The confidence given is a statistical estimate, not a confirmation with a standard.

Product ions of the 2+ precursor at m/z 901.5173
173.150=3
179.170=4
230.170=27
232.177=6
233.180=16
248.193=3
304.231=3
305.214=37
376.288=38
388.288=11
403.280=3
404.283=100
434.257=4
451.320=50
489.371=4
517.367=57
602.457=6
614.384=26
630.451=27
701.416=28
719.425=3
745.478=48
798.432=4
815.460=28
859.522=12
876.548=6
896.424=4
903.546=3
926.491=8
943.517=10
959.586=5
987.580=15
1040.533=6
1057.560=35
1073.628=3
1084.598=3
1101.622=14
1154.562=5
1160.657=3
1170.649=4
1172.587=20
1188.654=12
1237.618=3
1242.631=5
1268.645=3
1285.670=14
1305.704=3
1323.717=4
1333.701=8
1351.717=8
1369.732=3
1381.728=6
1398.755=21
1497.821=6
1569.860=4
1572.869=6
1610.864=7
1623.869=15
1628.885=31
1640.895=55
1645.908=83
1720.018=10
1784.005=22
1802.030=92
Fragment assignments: 451.320 = y1 +K[+304.2071] | 614.384 = y2 +Y | 701.416 = y3 +S | 815.460 = y4 +N | 943.517 = y5 +Q | 1057.560 = y6 +N | 1172.587 = y7 +D | 1285.670 = y8 +L | 1398.755 = y9 +L | 404.283 = b1 +[+304.2071]-V | 517.367 = b2 +L | 630.451 = b3 +L | 745.478 = b4 +D | 859.522 = b5 +N | 987.580 = b6 +Q | 1101.622 = b7 +N | 1188.654 = b8 +S | 1351.717 = b9 +Y | 798.432 = y4-NH3 | 926.491 = y5-NH3 | 1040.533 = y6-NH3 | 1268.645 = y8-NH3 | 1381.728 = y9-NH3 | 1084.598 = b7-NH3 | 1170.649 = b8-H2O | 1333.701 = b9-H2O | 376.288 = a1 | 489.371 = a2 | 602.457 = a3 | 959.586 = a6 | 1073.628 = a7 | 1160.657 = a8 | 1323.717 = a9 | 1802.030 = p | 305.214 = cleaved tag
Sequences that fit:
  [+304.2071]-VLLDNQNSYK[+304.2071]: 99%
Mods: a TMTpro tag on the N-terminus and a TMTpro tag on K10
Formula: C68[13C]14H134N16[15N]4O24
Calculated monoisotopic mass: 1801.0231 Da
Precursor mass error: -1.7 ppm
Bond coverage: 9 of 9
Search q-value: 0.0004
Protein match: Fibrinogen alpha chain (FGA, A0A9F3QUU7)
Location: 91-100
Precursor neutral mass: 1801.020 Da

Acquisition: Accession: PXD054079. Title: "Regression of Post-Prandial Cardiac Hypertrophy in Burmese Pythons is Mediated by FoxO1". Organism of origin: Python bivittatus. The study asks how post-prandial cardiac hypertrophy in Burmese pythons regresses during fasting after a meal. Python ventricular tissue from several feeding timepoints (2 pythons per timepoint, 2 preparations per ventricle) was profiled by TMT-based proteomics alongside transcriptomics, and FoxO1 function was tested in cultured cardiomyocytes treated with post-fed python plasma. The sample: material: heart ventricle tissue; mixed: pooled feeding timepoints (TMT multiplex). Proteolytic enzyme: trypsin. The instrument in this experiment was Q Exactive HF-X. Fragment peaks have been charge-reduced to 1+ wherever their charge could be determined.